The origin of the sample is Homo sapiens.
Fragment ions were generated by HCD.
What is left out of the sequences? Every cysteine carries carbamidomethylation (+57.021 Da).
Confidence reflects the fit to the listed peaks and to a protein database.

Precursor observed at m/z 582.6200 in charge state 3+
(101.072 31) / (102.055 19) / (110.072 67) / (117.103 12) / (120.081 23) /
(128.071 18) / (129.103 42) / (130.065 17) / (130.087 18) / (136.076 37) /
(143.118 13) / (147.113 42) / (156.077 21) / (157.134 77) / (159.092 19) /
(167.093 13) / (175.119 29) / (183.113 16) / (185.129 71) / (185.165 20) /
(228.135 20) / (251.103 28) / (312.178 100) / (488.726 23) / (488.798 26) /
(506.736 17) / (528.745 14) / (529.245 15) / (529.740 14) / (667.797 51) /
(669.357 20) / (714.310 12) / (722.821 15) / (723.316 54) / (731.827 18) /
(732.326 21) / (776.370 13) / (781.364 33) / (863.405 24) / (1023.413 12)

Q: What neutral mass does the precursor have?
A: Evaluating 3 × (m/z − 1.00728) gives 1744.838 Da.

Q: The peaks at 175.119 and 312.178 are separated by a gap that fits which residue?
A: The gap is 137.059, which matches histidine (H), residue mass 137.059.

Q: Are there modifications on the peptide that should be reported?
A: No reportable modification.

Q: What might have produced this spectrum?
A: ALVQGGYGHSSVYDHR
Confidence in the match: 0.99

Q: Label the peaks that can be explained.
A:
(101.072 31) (Q immonium) / (102.055 19) (n/a) / (110.072 67) (H immonium) / (117.103 12) (n/a) / (120.081 23) (n/a) /
(128.071 18) (n/a) / (129.103 42) (n/a) / (130.065 17) (n/a) / (130.087 18) (n/a) / (136.076 37) (Y immonium) /
(143.118 13) (n/a) / (147.113 42) (n/a) / (156.077 21) (n/a) / (157.134 77) (a2) / (159.092 19) (n/a) /
(167.093 13) (n/a) / (175.119 29) (y1) / (183.113 16) (n/a) / (185.129 71) (b2) / (185.165 20) (n/a) /
(228.135 20) (internal-VQ) / (251.103 28) (n/a) / (312.178 100) (y2) / (488.726 23) (n/a) / (488.798 26) (n/a) /
(506.736 17) (n/a) / (528.745 14) (n/a) / (529.245 15) (y9²⁺) / (529.740 14) (n/a) / (667.797 51) (y12²⁺) /
(669.357 20) (n/a) / (714.310 12) (n/a) / (722.821 15) (y13-H2O²⁺) / (723.316 54) (y13-NH3²⁺) / (731.827 18) (y13²⁺) /
(732.326 21) (y13²⁺ M+1) / (776.370 13) (y6) / (781.364 33) (y14²⁺) / (863.405 24) (y7) / (1023.413 12) (n/a)

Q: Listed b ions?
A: b2.